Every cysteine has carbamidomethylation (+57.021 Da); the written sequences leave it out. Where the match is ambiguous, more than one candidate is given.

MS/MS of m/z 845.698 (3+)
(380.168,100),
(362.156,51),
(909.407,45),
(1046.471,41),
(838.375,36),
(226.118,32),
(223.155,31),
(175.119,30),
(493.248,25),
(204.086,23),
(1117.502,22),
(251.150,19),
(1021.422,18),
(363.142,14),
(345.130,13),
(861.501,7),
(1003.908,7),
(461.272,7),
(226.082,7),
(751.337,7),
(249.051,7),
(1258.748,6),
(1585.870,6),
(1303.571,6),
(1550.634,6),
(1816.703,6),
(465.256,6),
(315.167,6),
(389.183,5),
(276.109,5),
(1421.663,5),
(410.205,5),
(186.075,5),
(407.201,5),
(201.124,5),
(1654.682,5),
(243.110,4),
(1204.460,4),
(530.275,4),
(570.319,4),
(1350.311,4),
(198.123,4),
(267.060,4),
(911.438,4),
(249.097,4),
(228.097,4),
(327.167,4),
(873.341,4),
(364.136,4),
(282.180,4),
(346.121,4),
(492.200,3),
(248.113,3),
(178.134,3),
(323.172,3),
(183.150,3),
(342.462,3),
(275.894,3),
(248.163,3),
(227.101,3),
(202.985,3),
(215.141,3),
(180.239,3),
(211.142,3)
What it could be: {"QHIPQYCGSCWAHASTSAMADR isolated at M+1": 0.90}
Mods: only the fixed ones | Molecular formula: C105H156N34O34S3 | Monoisotopic mass: 2533.0685 Da | Matched intensity: 28% | Backbone bonds with an ion: 8 of 21 | Protein: Cathepsin Z (CTSZ, Q9UBR2) | Taxon: Homo sapiens | Stretches of unproven order: Q1-G8, S9-C10, T16-D21
Fragment ions: y1 175.119, b2-H2O 248.113, b2-NH3 249.097, int(PQY) 389.183, y7 751.337, y8 838.375, y9 909.407, y10 1046.471, y11 1117.502, y12 1303.571, y14 1550.634

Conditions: Sampled organism(s): Homo sapiens. Recorded for this sample: material: colon mucosa biopsy; clinical group: rheumatoid arthritis, gastrointestinal healthy; method: label-free LC-MS/MS, Q Exactive Plus, positive DDA. Fragmentation used: HCD.